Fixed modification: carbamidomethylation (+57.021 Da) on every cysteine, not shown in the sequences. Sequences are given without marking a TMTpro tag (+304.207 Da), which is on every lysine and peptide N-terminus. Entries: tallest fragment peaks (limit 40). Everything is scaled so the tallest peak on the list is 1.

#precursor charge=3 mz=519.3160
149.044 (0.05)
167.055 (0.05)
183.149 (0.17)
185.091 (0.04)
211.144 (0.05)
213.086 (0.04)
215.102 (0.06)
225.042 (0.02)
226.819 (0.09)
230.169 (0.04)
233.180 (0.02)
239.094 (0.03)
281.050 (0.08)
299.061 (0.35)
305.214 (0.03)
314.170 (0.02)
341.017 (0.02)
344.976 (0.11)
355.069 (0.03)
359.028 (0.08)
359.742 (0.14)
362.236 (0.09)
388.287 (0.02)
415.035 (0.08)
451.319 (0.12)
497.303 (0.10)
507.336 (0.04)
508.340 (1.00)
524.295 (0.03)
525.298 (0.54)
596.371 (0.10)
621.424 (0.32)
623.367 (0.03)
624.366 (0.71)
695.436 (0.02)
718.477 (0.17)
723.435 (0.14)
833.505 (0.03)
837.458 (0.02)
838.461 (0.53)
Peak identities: y(2) (508.340) | b(3) (624.366) | b(2) (525.298) | b(5) (838.461) | y(3) (621.424) | y(4) (718.477) | int PL-CO (183.149) | y(4)++ (359.742) | b(4) (723.435) | y(1) (451.319) | a(2) (497.303) | a(3) (596.371) | b(1) (362.236) | int VD (215.102) | int PL (211.144) | int DP-CO (185.091) | int DP (213.086) | tag ion (305.214) | y(5) (833.505) | a(4) (695.436) | int VVD (314.170)
Match: GYVVDPLGK, 0.99
Calculated mass: 1554.9267 Da; Intensity explained: 79%; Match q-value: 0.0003; Neutral mass: 1554.926 Da

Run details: Peptides were generated by digestion with trypsin. Which instrument? Orbitrap Fusion Lumos.